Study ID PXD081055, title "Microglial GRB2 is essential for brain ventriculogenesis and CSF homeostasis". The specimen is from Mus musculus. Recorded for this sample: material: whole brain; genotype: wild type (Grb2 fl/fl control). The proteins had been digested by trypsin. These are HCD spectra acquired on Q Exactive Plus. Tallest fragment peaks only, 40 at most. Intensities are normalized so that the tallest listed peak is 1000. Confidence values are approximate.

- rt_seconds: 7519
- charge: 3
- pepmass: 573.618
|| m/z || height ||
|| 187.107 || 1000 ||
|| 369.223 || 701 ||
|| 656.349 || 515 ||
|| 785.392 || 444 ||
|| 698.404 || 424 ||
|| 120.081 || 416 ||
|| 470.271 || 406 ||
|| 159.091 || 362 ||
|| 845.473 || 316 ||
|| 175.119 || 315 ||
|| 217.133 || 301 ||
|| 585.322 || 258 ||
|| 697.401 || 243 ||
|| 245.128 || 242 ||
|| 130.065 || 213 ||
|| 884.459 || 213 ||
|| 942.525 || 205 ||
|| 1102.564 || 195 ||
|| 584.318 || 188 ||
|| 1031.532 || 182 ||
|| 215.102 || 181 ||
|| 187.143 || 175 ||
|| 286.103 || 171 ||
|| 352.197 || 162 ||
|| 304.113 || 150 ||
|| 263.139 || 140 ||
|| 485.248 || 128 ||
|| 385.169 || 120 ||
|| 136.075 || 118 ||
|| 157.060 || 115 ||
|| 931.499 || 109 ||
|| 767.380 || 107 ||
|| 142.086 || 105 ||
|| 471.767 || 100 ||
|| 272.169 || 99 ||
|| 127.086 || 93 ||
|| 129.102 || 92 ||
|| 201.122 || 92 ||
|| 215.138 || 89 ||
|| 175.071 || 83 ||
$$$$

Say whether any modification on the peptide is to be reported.
Nope.

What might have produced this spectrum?
DVSDTVAFVEWTPPR
Posterior probability: 99%

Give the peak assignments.
175.119 (y1); 272.169 (y2); 369.223 (y3); 470.271 (y4); 656.349 (y5); 785.392 (y6); 884.459 (y7); 1031.532 (y8); 1102.564 (y9); 215.102 (b2); 352.197 (y3-NH3); 767.380 (y6-H2O); 187.107 (a2); 201.122 (int TV); 286.103 (int SDT-H2O); 304.113 (int SDT); 120.081 (Imm-F); 159.091 (Imm-W)

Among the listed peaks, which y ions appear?
y1, y2, y3, y4, y5, y6, y7, y8 and y9.